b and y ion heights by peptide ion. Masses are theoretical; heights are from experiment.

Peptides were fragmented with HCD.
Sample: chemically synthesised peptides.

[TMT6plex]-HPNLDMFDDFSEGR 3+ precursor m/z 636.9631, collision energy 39
175.119	130	y1
232.140	220	y2
232.645	20	b2^2
289.666	709	b3^2
346.208	130	b4^2
361.183	50	y3
367.229	999	b1
403.722	899	b5^2
448.215	160	y4
464.282	20	b2
469.242	30	b6^2
578.325	130	b3
595.283	380	y5
691.409	30	b4
710.310	280	y6
806.436	230	b5
825.337	280	y7
937.476	40	b6
972.406	160	y8
1103.446	60	y9
1218.473	40	y10

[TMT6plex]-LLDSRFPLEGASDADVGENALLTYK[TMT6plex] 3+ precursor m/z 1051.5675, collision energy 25
539.339	250	y2
571.365	749	b3
640.387	500	y3
650.877	250	b9^2
753.471	500	y4
815.936	749	b13^2
866.555	250	y5
908.968	999	b15^2
958.502	250	b16^2
1144.074	250	b20^2
1200.616	500	b21^2
1237.699	250	y9
1257.158	250	b22^2
1291.669	500	y22^2
1336.767	250	y10

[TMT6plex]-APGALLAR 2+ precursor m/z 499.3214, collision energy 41
175.119	999	y1
246.156	100	y2
301.207	729	b1
349.221	20	y7^2
359.240	70	y3
398.260	20	b2
455.282	190	b3
472.324	50	y4
526.319	999	b4
543.361	50	y5
600.383	150	y6
639.403	819	b5
697.436	919	y7
752.487	170	b6

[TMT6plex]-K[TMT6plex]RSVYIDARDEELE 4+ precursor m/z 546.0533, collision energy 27
148.060	240	y1
261.145	50	y2
364.903	10	b5^3
402.597	10	b6^3
440.940	40	b7^3
554.995	20	b10^3
598.009	40	b11^3
641.023	999	b12^3
660.906	80	b7^2
678.718	609	b13^3

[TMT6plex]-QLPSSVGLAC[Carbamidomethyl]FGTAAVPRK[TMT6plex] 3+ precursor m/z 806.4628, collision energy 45
120.081	290	F immonium
315.218	30	y3^2
358.229	999	b1
376.276	549	y1
400.271	60	y5^2
471.313	470	b2
486.314	20	y7^2
629.430	140	y3
655.398	80	b4
668.374	40	y10^2
728.498	30	y4
742.430	310	b5
799.535	40	y5
841.498	90	b6
870.572	60	y6
898.520	310	b7
971.620	50	y7
1011.604	110	b8
1028.641	140	y8
1082.641	50	b9
1175.710	110	y9
1335.740	80	y10
1406.778	100	y11
1576.883	60	y13

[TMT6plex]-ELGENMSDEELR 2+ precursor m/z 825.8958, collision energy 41
175.119	999	y1
288.203	879	y2
359.213	999	b1
417.246	190	y3
472.297	290	b2
546.288	649	y4
658.361	370	b4
661.315	60	y5
748.347	90	y6
772.404	609	b5
879.388	80	y7
903.444	120	b6
990.476	50	b7
993.431	120	y8
1105.503	260	b8
1179.495	130	y10
1234.546	80	b9
1292.579	120	y11
1363.589	30	b10
1476.673	60	b11

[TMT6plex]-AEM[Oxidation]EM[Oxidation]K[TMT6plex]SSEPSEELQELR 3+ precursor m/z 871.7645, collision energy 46
175.119	979	y1
288.203	999	y2
301.207	729	b1
417.246	130	y3
430.250	799	b2
545.304	130	y4
658.388	460	y5
706.328	70	b4
787.431	260	y6
880.965	50	y13^2
916.473	70	y7
1003.505	100	y8
1100.558	659	y9
1229.601	130	y10
1316.633	150	y11
1403.665	130	y12

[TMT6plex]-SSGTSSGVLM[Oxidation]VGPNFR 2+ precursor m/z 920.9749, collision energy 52
175.119	979	y1
317.202	629	b1
322.187	170	y2
404.234	340	b2
461.256	400	b3
533.283	170	y4
562.303	380	b4
590.305	180	y5
649.335	310	b5
689.373	100	y6
736.367	360	b6
793.389	999	b7
892.457	310	b8
1005.541	70	b9

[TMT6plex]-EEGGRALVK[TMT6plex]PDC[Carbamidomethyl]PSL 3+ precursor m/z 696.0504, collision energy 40
132.102	111	y1
219.134	388	y2
316.187	999	y3
359.213	666	b1
379.703	888	b5^2
415.222	166	b6^2
471.764	222	b7^2
476.217	388	y4
488.255	555	b2
521.298	222	b8^2
545.277	222	b3
602.298	333	b4
629.357	55	y9^2
688.297	333	y6
699.927	222	b9^2
742.926	55	y11^2
748.453	55	b10^2
758.399	111	b5
799.948	166	y13^2
805.967	832	b11^2
829.437	111	b6
864.469	166	y14^2
885.982	111	b12^2
942.521	166	b7
1041.589	388	b8
1045.555	222	y7
1144.623	55	y8
1328.745	55	y10

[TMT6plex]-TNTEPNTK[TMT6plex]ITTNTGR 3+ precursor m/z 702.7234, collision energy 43
175.119	649	y1
232.140	180	y2
331.218	450	b1
333.188	160	y3
445.261	440	b2
447.231	140	y4
546.308	500	b3
548.279	200	y5
560.338	80	y8^2
610.862	110	y9^2
649.326	370	y6
667.883	50	y10^2
672.880	360	b8^2
675.351	999	b4
716.409	649	y11^2
729.422	110	b9^2
762.410	270	y7
772.404	100	b5
779.946	60	b10^2
780.931	70	y12^2
830.470	20	b11^2
831.455	60	y13^2
886.447	120	b6
888.476	70	y14^2
966.526	170	b14^2
987.494	90	b7
1119.668	50	y8
1220.716	30	y9
1334.759	20	y10
1431.812	130	y11

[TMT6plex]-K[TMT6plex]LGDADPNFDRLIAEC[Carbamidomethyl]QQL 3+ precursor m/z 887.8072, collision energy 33
132.102	20	y1
260.160	50	y2
294.218	20	b1^2
350.760	20	b2^2
379.270	20	b3^2
436.784	340	b4^2
472.302	30	b5^2
529.816	999	b6^2
548.250	20	y4
578.342	10	b7^2
587.428	40	b1
635.364	40	b8^2
700.512	10	b2
708.898	20	b9^2
766.411	60	b10^2
844.462	170	b11^2
872.561	80	b4
901.004	40	b12^2
957.546	80	b13^2
993.065	60	b14^2
1057.586	140	b15^2
1058.625	240	b6
1130.599	30	y9
1137.601	50	b16^2
1201.631	60	b17^2
1603.790	40	y13

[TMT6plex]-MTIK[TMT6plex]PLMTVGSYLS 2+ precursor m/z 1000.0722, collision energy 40
219.134	150	y2
361.211	480	b1
462.258	739	b2
575.342	450	b3
637.392	999	b7^2
687.916	969	b8^2
737.451	260	b9^2
765.961	609	b10^2
809.477	230	b11^2
932.600	380	b4
1142.737	80	b6
1273.778	50	b7

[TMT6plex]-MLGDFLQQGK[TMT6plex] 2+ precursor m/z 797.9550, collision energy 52
361.211	999	b1
376.276	140	y1
433.297	220	y2
474.295	180	b2
531.316	110	b3
561.356	60	y3
646.343	829	b4
689.414	10	y4
793.412	80	b5
906.496	20	b6

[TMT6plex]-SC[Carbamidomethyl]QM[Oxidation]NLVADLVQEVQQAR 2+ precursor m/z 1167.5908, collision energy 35
175.119	322	y1
246.156	86	y2
317.202	269	b1
374.215	97	y3
477.233	258	b2
502.273	183	y4
601.342	333	y5
605.291	322	b3
730.384	150	y6
752.327	54	b4
858.443	258	y7
866.370	129	b5
957.511	204	y8
979.454	140	b6
1070.595	999	y9
1078.522	172	b7
1185.622	269	y10
1256.659	612	y11
1264.586	172	b9
1355.728	398	y12
1377.670	64	b10
1468.812	172	y13
1476.739	54	b11
1582.855	183	y14
1604.797	32	b12
1733.840	32	b13